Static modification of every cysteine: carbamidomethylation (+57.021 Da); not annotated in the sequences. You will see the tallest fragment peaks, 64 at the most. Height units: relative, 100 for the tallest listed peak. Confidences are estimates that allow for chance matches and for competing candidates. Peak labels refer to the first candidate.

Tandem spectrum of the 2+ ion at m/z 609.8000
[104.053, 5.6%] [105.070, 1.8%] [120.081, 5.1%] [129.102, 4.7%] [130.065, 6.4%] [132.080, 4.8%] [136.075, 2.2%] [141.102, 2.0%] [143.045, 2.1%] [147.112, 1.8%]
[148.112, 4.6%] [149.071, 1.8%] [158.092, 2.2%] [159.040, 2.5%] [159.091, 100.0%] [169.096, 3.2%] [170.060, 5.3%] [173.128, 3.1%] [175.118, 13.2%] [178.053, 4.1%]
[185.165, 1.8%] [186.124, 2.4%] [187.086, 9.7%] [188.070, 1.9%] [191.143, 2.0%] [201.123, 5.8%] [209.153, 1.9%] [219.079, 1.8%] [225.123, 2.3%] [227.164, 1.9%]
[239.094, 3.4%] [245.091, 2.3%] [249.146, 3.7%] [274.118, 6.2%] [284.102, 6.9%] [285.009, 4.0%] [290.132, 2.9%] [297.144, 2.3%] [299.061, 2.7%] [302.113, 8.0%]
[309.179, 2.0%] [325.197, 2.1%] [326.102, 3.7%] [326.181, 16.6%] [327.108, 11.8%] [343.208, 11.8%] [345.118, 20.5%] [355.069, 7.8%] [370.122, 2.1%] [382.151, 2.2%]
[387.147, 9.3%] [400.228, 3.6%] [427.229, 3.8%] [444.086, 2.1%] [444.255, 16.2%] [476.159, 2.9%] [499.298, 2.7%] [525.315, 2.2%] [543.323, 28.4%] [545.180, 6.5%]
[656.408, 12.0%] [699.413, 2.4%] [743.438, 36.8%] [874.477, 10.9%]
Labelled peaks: M immonium at 104.05, int. PA-CO at 141.10, y1-NH3 at 158.09, b1 at 159.04, W immonium at 159.09, int. PA at 169.10, int. SI-CO at 173.13, y1 at 175.12, int. SI at 201.12, int. MS at 219.08, y3-H2O at 325.20, y3-NH3 at 326.18, b2-H2O at 327.11, y3 at 343.21, b2 at 345.12, y4-NH3 at 427.23, y4 at 444.26, b3 at 476.16, y5-H2O at 525.32, y5 at 543.32, b4-H2O at 545.18, y6 at 656.41, y7 at 743.44, y8 at 874.48
Assignment: [Carbamyl]-DWMSIVTPAR, 0.90
Mods: carbamylation on the N-terminus
Elemental formula: C53H83N15O16S
Precursor error: -0.7 ppm
Backbone bonds with an ion: 8 of 9
Precursor neutral mass: 1217.585 Da
Order taken from the database: P8-A9

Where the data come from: Material from Rattus norvegicus was analysed. Sample conditions: method: nanoLC-MS/MS, data-dependent acquisition, label-free. Peptides were produced with trypsin as the protease.